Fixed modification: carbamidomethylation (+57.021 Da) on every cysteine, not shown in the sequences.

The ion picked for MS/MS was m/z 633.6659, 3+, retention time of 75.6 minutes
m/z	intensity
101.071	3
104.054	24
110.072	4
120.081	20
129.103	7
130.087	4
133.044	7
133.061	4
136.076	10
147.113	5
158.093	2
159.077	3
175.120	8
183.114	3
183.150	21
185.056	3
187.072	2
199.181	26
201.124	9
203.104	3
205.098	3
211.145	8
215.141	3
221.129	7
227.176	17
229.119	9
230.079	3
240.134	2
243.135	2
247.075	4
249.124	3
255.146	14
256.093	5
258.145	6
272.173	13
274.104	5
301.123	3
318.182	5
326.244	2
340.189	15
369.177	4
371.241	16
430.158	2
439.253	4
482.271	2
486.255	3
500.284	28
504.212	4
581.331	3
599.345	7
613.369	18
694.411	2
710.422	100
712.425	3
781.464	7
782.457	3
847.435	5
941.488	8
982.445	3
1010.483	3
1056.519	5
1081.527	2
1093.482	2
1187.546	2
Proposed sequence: LIVESGLMDCAPIEVPR, probability 99%
From protein: Glutaconate CoA-transferase subunit B (HMPREF9195_01432, A0AA87TER8)
Identified fragments: [(104.054, "immonium M"), (133.044, "immonium C(cam)"), (158.093, "y1-NH3"), (175.120, "y1"), (183.150, "internal PI-CO"), (199.181, "a2"), (201.124, "internal VE-CO"), (211.145, "internal PI"), (215.141, "internal IE-CO"), (227.176, "b2"), (229.119, "internal VE"), (240.134, "internal SGL-H2O"), (243.135, "internal IE"), (247.075, "internal MD"), (255.146, "y2-NH3"), (256.093, "internal ESG-H2O"), (258.145, "internal SGL"), (272.173, "y2"), (274.104, "internal ESG"), (326.244, "b3"), (340.189, "internal PIE"), (371.241, "y3"), (439.253, "internal PIEV"), (482.271, "y4-H2O"), (500.284, "y4"), (581.331, "b6-H2O"), (599.345, "b6"), (613.369, "y5"), (694.411, "b7-H2O"), (710.422, "y6"), (712.425, "b7"), (781.464, "y7"), (941.488, "y8"), (1056.519, "y9")]

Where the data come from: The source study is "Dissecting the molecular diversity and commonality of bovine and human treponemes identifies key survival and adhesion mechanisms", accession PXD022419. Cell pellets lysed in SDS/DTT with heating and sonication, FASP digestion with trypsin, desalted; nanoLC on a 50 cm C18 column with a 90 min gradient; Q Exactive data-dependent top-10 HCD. Sample details: organism: Treponema sp. T19; material: cell pellet. Proteins were subjected to digestion with trypsin. Which instrument? Q Exactive.